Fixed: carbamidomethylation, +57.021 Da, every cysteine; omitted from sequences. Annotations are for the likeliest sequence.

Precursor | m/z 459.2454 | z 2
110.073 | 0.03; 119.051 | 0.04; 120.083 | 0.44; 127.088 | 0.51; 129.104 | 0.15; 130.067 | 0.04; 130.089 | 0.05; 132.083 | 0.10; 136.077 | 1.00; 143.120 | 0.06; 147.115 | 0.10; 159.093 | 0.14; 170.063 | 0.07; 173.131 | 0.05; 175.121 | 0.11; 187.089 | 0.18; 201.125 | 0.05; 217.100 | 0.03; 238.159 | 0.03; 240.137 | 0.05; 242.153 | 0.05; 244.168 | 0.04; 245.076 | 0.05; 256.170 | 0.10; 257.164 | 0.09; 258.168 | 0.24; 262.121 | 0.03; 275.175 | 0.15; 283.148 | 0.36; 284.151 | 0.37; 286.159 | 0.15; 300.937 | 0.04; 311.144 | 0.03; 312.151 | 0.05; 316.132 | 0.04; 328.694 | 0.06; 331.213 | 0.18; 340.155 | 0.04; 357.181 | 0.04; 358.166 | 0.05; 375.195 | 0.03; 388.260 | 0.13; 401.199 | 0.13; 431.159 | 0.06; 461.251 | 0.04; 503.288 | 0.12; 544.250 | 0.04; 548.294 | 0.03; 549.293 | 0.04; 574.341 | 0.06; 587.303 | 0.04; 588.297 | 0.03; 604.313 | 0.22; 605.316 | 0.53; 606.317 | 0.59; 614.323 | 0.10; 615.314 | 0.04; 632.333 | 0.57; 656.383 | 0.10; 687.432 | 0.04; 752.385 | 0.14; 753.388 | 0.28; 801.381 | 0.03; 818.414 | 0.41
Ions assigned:
| m/z | ion |
|---|---|
| 147.115 | y1 +K |
| 275.175 | y2 +Q |
| 388.260 | y3 +I |
| 503.288 | y4 +D |
| 632.333 | y5 +E |
| 818.414 | y6 +W |
| 286.159 | b2 +VW |
| 129.104 | y1-18 |
| 130.089 | y1-17 |
| 257.164 | y2-18 |
| 614.323 | y5-18 |
| 801.381 | y6-17 |
| 401.199 | y6-17^2 |
| 340.155 | int. EDI-18 |
| 357.181 | int. DIQ |
| 358.166 | int. EDI |
| 431.159 | int. WED |
| 544.250 | int. WEDI |
| 159.093 | imm. W |
Interpretation: VWEDIQK [0.99]
Elemental formula: C42H64N10O13
Precursor mass error: +11.8 ppm
Intensity explained: 28%
Bonds covered: 6 of 6
Measured neutral mass: 916.476 Da
Residues whose order the peaks leave open: none

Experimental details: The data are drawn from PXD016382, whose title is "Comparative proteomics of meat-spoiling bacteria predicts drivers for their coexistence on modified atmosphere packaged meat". Experimental condition: material: bacterial cells; medium: meat simulation medium; time: exponential growth phase. Digestion of the proteins employed trypsin. The instrument was Q Exactive HF-X, and the fragmentation method was HCD.